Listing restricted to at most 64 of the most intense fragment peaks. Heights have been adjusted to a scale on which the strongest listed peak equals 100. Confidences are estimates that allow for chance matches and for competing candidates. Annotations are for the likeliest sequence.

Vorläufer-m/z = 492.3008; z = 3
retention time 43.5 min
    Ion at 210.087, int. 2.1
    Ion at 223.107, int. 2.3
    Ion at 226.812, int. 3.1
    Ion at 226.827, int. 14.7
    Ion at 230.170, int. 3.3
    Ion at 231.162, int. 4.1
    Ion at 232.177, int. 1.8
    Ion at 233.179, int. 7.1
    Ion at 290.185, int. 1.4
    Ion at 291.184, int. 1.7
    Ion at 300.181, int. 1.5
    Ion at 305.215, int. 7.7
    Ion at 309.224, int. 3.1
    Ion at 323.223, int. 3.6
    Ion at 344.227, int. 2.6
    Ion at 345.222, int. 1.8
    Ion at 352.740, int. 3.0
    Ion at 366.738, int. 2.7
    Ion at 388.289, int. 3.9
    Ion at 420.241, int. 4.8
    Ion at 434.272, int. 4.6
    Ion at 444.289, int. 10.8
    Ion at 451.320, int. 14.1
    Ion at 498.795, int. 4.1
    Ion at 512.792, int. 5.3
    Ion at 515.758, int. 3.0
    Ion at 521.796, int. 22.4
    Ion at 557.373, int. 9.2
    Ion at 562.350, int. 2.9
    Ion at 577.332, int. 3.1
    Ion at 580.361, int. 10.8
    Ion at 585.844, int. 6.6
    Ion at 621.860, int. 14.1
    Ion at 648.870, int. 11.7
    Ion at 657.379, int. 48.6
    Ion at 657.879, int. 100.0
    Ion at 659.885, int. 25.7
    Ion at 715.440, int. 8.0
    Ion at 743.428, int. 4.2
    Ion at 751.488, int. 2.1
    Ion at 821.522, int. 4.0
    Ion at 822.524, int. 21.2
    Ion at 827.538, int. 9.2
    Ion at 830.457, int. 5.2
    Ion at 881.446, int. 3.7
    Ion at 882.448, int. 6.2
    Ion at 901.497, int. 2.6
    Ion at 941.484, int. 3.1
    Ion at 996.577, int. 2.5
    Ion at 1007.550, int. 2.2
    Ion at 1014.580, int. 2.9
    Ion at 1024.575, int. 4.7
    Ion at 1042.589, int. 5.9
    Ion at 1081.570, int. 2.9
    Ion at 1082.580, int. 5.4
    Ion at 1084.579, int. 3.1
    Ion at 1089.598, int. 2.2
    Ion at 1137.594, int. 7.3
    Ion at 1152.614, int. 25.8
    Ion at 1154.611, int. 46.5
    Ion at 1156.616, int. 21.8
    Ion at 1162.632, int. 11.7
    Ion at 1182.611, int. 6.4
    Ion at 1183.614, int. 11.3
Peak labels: 451.320 [y1], 580.361 [y2], 557.373 [b2-NH3], 715.440 [b4-NH3], 305.215 [cleaved tag], 512.792 [b6 2+], 830.457 [y4], 1024.575 [b6], 743.428 [y3], 231.162 [b1 2+], 323.223 [b3 2+], 562.350 [y2-H2O], 1014.580 [y6], 366.738 [b4 2+], 901.497 [y5], 996.577 [y6-H2O], 1007.550 [b6-NH3]
Ranked matches: {"[TMTpro]-RLASYEK[TMTpro]": "probable, 90%"}
PTMs: a TMTpro tag on the N-terminus and a TMTpro tag on K7
Molecular formula: C54[13C]14H113N13[15N]4O18
Calculated monoisotopic mass: 1473.8801 Da
Mass error: +0.3 ppm
Explained intensity: 15%
Bonds covered: 6 of 6
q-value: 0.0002

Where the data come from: The proteins were cleaved with trypsin. The instrument used was Orbitrap Fusion Lumos.